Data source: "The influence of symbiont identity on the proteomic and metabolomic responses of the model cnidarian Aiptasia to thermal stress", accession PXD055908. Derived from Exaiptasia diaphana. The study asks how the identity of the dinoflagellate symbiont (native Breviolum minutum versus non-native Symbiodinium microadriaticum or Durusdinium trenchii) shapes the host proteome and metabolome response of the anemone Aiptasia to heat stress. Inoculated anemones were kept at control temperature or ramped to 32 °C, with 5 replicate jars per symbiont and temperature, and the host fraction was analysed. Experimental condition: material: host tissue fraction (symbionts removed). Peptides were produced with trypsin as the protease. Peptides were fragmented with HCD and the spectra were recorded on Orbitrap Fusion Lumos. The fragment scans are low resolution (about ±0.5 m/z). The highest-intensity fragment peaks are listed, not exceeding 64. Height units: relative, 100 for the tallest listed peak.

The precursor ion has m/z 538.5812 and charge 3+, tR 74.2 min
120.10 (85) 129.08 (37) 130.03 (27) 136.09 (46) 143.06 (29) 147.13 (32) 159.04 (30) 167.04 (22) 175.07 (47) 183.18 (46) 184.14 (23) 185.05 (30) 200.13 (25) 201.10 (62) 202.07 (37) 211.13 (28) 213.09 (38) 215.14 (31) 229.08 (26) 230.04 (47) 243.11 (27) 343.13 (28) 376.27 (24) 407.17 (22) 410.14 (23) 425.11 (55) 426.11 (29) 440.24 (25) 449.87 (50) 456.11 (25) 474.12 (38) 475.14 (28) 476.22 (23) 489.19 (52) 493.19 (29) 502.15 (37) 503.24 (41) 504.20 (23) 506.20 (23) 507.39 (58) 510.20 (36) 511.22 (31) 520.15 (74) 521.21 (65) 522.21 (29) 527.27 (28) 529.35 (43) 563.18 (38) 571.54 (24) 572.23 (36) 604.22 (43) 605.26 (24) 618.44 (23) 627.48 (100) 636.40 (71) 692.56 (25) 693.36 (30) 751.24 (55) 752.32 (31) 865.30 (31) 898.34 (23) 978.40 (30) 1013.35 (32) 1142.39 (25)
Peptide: NDLEEDFFDWKR - 0.99
Formula: C73H100N18O24 | Precursor error: +3.7 ppm | Backbone bonds with an ion: 9 of 11 | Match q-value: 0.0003 | Organism: Exaiptasia diaphana | Neutral mass: 1612.722 Da | Residues the ladder does not order: N1-D2, W10-K11
Peaks accounted for: Imm-F 120.10, Imm-W 159.04, y(1) 175.07, b(2) 230.04, b(3) 343.13, y(5)²⁺ 376.27, y(6)²⁺ 449.87, y(3) 489.19, b(8)²⁺ 506.20, y(7)²⁺ 507.39, b(9)²⁺ 563.18, y(8)²⁺ 572.23, y(4) 604.22, y(9)²⁺ 636.40, y(10)²⁺ 692.56, y(5) 751.24, y(5) 13C 752.32, y(6) 898.34, y(7) 1013.35, y(8) 1142.39